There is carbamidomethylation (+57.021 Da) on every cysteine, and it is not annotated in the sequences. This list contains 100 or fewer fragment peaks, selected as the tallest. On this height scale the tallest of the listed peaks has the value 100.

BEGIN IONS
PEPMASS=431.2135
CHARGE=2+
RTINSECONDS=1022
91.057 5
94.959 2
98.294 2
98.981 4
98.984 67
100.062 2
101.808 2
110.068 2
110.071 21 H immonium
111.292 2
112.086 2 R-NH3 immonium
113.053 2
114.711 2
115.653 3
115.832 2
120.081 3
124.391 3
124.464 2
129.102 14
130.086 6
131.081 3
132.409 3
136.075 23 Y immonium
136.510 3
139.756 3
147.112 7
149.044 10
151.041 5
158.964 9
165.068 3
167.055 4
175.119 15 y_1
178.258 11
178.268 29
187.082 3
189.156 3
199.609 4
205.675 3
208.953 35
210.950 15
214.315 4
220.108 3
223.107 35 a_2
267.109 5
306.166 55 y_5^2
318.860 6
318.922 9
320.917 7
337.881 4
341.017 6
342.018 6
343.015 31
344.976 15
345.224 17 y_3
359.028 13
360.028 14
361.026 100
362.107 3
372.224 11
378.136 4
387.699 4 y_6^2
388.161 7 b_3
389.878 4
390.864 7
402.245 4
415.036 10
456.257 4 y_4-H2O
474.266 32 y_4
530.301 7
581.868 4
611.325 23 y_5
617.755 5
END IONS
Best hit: SYHEIGR
Match confidence: fairly high
Molecular formula: C37H56N12O12 | Cleavages seen: 5 of 6 | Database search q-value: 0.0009 | Protein match: Anion exchange protein (SLC4A4, A0A8I5NF08) | Observed mass: 860.412 Da | Order not fixed by the main ion series: I5-G6

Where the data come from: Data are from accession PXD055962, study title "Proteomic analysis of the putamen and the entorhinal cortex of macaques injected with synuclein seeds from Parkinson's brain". Sample conditions: organism: Papio (baboon). The proteins were cleaved with trypsin. Acquisition details: instrument Orbitrap Fusion Lumos, fragmentation HCD.